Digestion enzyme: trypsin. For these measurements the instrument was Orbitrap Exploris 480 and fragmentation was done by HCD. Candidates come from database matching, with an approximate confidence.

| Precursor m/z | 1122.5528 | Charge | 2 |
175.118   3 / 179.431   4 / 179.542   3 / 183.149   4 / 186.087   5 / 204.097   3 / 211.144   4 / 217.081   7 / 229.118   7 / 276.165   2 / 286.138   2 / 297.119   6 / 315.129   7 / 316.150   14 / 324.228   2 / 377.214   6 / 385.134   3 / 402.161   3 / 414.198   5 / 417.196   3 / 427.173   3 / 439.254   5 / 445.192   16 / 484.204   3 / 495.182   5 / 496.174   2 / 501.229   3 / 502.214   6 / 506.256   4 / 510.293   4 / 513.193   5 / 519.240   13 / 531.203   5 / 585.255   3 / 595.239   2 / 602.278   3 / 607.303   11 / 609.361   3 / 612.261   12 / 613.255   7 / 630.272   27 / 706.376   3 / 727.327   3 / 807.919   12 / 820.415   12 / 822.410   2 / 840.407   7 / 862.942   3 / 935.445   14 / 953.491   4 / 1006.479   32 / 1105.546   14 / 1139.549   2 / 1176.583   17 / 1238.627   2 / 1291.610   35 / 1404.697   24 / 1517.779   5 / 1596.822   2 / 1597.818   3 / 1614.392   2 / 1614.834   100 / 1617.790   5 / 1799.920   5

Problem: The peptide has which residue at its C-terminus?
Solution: The residue is arginine (R).

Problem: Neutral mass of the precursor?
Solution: It is 2243.091 Da, since (m/z − 1.00728) × 2 gives that value.

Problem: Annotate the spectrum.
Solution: 175.118 (y1+) | 183.149 (int. PI-CO) | 186.087 (int. GQ) | 211.144 (int. PI) | 217.081 (b2+) | 229.118 (int. VE) | 276.165 (y2+) | 286.138 (int. VEG) | 297.119 (int. EGQ-H2O) | 315.129 (int. EGQ) | 316.150 (b3+) | 324.228 (int. PII) | 377.214 (y3+) | 414.198 (int. VEGQ) | 417.196 (a4+) | 439.254 (int. PIID) | 445.192 (b4+) | 484.204 (b5-H2O+) | 502.214 (b5+) | 506.256 (y4+) | 510.293 (int. PIIDA) | 602.278 (a6+) | 607.303 (y5+) | 609.361 (int. PIIDAV) | 612.261 (b6-H2O+) | 630.272 (b6+) | 706.376 (y6+) | 727.327 (b7+) | 807.919 (y15++) | 820.415 (y7+) | 840.407 (b8+) | 862.942 (y16-H2O++) | 935.445 (y8+) | 953.491 (b9+) | 1006.479 (y9+) | 1105.546 (y10+) | 1139.549 (b11+) | 1176.583 (y11+) | 1238.627 (b12+) | 1291.610 (y12+) | 1404.697 (y13+) | 1517.779 (y14+) | 1596.822 (y15-H2O+) | 1597.818 (y15-NH3+) | 1614.834 (y15+) | 1799.920 (y17+)

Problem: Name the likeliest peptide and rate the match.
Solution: TDVEGQPIIDAVADNVTETTR, probability 99%

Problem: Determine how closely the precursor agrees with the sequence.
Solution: Theoretical m/z 1122.5531; mass error -0.3 ppm.